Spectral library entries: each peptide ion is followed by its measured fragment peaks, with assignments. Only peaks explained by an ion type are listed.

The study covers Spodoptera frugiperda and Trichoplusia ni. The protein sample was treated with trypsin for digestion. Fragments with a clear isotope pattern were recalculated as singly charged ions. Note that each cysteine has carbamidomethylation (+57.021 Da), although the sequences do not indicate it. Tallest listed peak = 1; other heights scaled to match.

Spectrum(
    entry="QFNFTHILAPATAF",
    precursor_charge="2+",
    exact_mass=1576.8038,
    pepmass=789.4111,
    ms2=[
    (252.134,1.000,"int PAT-18"),
    (166.086,0.602,"y1"),
    (1055.534,0.507,"b9-17"),
    (120.081,0.503,"immonium F"),
    (758.328,0.421,"b6-17"),
    (270.145,0.403,"int PAT"),
    (984.499,0.393,"b8-17"),
    (1054.551,0.359,"b9-18"),
    (871.412,0.356,"b7-17"),
    (1072.557,0.347,"b9"),
    (757.342,0.344,"b6-18"),
    (237.123,0.304,"y2"),
    (888.435,0.296,"b7"),
    (775.352,0.275,"b6"),
    (110.072,0.272,"immonium H"),
    (870.425,0.265,"b7-18"),
    (983.512,0.220,"b8-18"),
    (506.261,0.207,"y5"),
    (341.182,0.197,"int APAT"),
    (248.139,0.173,"a2"),
    (1001.522,0.117,"b8"),
    (488.248,0.113,"y5-18"),
    (373.150,0.079,"b3-17"),
    (276.135,0.075,"b2")
]
)
Confidence in the match: very high, 99%

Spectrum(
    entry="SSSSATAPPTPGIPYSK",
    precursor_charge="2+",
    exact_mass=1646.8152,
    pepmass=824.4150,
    ms2=[
    (1056.572,1.000,"y10"),
    (494.261,0.558,"y4"),
    (761.418,0.525,"y7"),
    (563.319,0.339,"int PPTPGI"),
    (234.145,0.128,"y2"),
    (296.161,0.112,"int PPT"),
    (959.519,0.091,"y9"),
    (574.246,0.073,"b7-18"),
    (244.093,0.071,"b3-18"),
    (862.467,0.070,"y8"),
    (1127.609,0.064,"y11"),
    (175.071,0.062,"b2"),
    (402.161,0.060,"b5-18"),
    (503.211,0.059,"b6-18"),
    (450.235,0.051,"int PPTPG"),
    (1038.563,0.045,"y10-18"),
    (261.124,0.044,"int PY"),
    (157.061,0.042,"b2-18"),
    (331.125,0.041,"b4-18"),
    (278.150,0.040,"int PPT-18"),
    (476.254,0.039,"y4-18"),
    (233.129,0.038,"int PY-28"),
    (129.102,0.037,"y1-18"),
    (348.158,0.036,"int PYS"),
    (155.081,0.036,"int PG"),
    (173.092,0.035,"int AT"),
    (147.113,0.034,"y1"),
    (1228.657,0.034,"y12"),
    (397.208,0.032,"y3"),
    (159.076,0.030,"int SA"),
    (216.134,0.028,"y2-18"),
    (743.407,0.026,"y7-18"),
    (466.264,0.025,"int PTPGI"),
    (147.076,0.024,"a2")
]
)
Confidence in the match: very high, 99%

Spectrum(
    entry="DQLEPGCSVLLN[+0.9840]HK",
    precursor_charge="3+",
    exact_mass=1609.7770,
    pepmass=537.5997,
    ms2=[
    (244.093,1.000,"b2"),
    (284.172,0.742,"y2"),
    (1125.573,0.520,"y10"),
    (110.072,0.395,"immonium H"),
    (625.368,0.382,"y5"),
    (227.066,0.332,"b2-17"),
    (266.162,0.323,"y2-18"),
    (147.113,0.317,"y1"),
    (129.102,0.309,"y1-18"),
    (215.139,0.271,"int LE-28"),
    (1028.518,0.250,"y9"),
    (315.112,0.248,"int PGC"),
    (399.199,0.216,"y3"),
    (811.467,0.216,"y7"),
    (512.283,0.214,"y4"),
    (226.082,0.187,"b2-18"),
    (155.082,0.182,"int PG"),
    (133.044,0.177,"immonium C(cam)"),
    (1107.564,0.172,"y10-18"),
    (357.177,0.169,"b3"),
    (130.087,0.164,"y1-17"),
    (253.093,0.141,"int N[+0.9840]H"),
    (243.134,0.131,"int LE"),
    (724.435,0.121,"y6"),
    (381.188,0.108,"y3-18"),
    (971.497,0.095,"y8"),
    (225.099,0.089,"int N[+0.9840]H-28"),
    (366.177,0.086,"int LN[+0.9840]H"),
    (494.274,0.084,"y4-18"),
    (216.098,0.081,"a2"),
    (402.145,0.073,"int PGCS"),
    (404.157,0.071,"int GCSV"),
    (479.263,0.068,"int LLN[+0.9840]H")
]
)
Confidence in the match: very high, 99%